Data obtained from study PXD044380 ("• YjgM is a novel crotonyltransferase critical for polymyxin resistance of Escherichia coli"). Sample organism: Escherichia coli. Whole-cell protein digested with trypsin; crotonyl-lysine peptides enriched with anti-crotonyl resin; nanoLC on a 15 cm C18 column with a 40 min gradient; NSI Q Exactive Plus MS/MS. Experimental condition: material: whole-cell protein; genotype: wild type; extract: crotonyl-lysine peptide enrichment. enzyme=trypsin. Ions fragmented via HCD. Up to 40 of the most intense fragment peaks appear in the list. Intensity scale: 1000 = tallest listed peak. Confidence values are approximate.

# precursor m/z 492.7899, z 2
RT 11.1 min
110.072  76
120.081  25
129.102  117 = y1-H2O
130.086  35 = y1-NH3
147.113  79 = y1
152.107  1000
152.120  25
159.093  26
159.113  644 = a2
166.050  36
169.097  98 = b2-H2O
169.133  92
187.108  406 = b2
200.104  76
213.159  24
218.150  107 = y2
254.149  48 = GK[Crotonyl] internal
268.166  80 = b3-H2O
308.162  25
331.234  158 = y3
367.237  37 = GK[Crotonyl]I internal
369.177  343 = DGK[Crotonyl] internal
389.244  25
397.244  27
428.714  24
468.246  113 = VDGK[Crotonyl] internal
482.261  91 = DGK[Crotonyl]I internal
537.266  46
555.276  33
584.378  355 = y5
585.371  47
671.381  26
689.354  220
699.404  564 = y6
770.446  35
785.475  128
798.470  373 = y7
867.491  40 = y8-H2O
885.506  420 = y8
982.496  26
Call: VSVDGK[Crotonyl]IAK
Confidence in the match: secure, 99%
Modifications: crotonylation on K6 | Monoisotopic mass: 983.5651 Da | Share of listed intensity explained: 67% | Backbone bonds with an ion: 7 of 8 | Protein: Ribosomal large subunit pseudouridine synthase B (rluB, Q8X4Q8) | Location: 29-37 | Measured neutral mass: 983.565 Da